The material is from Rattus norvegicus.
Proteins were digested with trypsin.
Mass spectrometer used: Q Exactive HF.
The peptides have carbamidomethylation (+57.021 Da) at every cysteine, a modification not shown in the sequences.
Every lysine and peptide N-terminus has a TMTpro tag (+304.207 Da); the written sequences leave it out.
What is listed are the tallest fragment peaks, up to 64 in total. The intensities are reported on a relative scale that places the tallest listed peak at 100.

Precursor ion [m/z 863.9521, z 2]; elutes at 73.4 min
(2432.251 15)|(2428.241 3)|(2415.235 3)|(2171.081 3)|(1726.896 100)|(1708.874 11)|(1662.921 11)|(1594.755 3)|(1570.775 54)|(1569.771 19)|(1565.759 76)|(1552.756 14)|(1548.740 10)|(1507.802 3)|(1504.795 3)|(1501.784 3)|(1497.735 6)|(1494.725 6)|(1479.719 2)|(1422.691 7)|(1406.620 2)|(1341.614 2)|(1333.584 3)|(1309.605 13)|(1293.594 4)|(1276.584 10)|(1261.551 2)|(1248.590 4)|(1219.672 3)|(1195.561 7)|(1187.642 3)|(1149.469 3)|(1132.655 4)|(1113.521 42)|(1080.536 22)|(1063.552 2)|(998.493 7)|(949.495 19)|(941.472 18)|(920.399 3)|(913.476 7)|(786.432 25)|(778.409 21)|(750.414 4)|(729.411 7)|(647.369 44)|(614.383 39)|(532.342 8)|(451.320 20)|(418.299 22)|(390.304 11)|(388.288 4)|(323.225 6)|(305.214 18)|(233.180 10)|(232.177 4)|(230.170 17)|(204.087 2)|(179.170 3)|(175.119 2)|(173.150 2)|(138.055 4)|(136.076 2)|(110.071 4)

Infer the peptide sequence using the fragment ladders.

The precursor is at m/z 863.9521, its charge is 2+, and its neutral mass is 1725.890 Da.

The y series goes from the C-terminus, and its starting value is water plus a proton (19.018):
y1 451.320: +432.302 = K(+304.21)
y2 614.383: +163.063 = Y
y3 729.411: +115.028 = D
y4 786.432: +57.021 = G
y5 949.495: +163.063 = Y
y6 1080.536: +131.041 = M
y7 1195.561: +115.025 = D
y8 1309.605: +114.044 = N
From the last y ion to the intact peptide (MH+): 417.29 = L/I with the terminal +304.21

b ladder from the N-terminus, baseline proton = 1.007:
b1 418.299: +417.292 = L/I with the terminal +304.21
b2 532.342: +114.043 = N
b3 647.369: +115.027 = D
b4 778.409: +131.040 = M
b5 941.472: +163.063 = Y
b6 998.493: +57.021 = G
b7 1113.521: +115.028 = D
b8 1276.584: +163.063 = Y
From the last b ion up to MH+ less water: 432.30 = K(+304.21)

Assigned peptide LNDMYGDYK, theoretical mass 1725.889 Da. The masses do not tell L from I, so that choice is not read from the ladders.

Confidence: confident
Peak identities:
y1 451.320
y2 614.383
y3 729.411
y4 786.432
y5 949.495
y6 1080.536
y7 1195.561
y8 1309.605
b1 418.299
b2 532.342
b3 647.369
b4 778.409
b5 941.472
b6 998.493
b7 1113.521
b8 1276.584
a1 390.304
a4 750.414
a5 913.476
a8 1248.590
prec 1726.896
imm(Y) 136.076
whole tag 305.214